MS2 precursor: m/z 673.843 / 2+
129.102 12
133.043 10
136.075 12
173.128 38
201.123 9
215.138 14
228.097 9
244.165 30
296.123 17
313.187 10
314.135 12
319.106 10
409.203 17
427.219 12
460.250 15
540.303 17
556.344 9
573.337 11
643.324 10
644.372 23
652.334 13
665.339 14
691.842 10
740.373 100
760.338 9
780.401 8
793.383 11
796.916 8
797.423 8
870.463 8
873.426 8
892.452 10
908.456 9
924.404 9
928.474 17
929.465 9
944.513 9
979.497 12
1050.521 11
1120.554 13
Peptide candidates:
1. ELC[+57.0215]EK[+43.0058]AIEVGR: 0.40
Observed mass: 1345.671 Da
Peak identities: 133.043 = immonium C(cam), 215.138 = a2, 460.250 = y4, 573.337 = y5, 644.372 = y6, 665.339 = precursor-NH3^2, 944.513 = y8

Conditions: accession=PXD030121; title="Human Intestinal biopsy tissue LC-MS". Origin (species): Homo sapiens. The sample: material: colon biopsy tissue; clinical group: severe ulcerative colitis; treatment: none (no infliximab history). Proteolysis: trypsin. The spectra come from Orbitrap Exploris 480, and fragmentation was by HCD.